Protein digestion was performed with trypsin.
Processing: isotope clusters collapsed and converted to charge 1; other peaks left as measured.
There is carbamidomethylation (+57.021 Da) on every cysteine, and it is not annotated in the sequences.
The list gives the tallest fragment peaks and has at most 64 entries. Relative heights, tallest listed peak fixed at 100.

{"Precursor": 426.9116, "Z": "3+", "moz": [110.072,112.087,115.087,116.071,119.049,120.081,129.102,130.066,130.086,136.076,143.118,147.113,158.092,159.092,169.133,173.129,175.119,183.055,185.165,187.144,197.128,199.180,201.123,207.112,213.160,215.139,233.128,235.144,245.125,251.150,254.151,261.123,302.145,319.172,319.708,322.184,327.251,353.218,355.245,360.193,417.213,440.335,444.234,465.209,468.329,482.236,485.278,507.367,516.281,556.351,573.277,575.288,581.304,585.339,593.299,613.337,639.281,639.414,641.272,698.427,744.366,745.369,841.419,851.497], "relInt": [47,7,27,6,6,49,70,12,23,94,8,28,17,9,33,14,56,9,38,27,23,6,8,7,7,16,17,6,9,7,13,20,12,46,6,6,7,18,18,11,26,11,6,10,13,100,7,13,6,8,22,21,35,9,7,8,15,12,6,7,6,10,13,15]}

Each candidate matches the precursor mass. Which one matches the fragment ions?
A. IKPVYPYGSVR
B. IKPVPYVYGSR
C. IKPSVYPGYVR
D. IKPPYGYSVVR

B, sequence IKPVPYVYGSR. Matched fragment ions of the b and y series: 4 for A, 7 for B, 1 for C and 1 for D.

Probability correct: 0.99
Ions assigned:
112.09: immonium R-NH3
136.08: immonium Y
158.09: y1-NH3+
175.12: y1+
245.13: y2-NH3+
302.15: y3-NH3+
319.17: y3+
360.19: VPY internal
465.21: y4-NH3+
482.24: y4+
581.30: y5+
698.43: b6+
744.37: y6+
841.42: y7+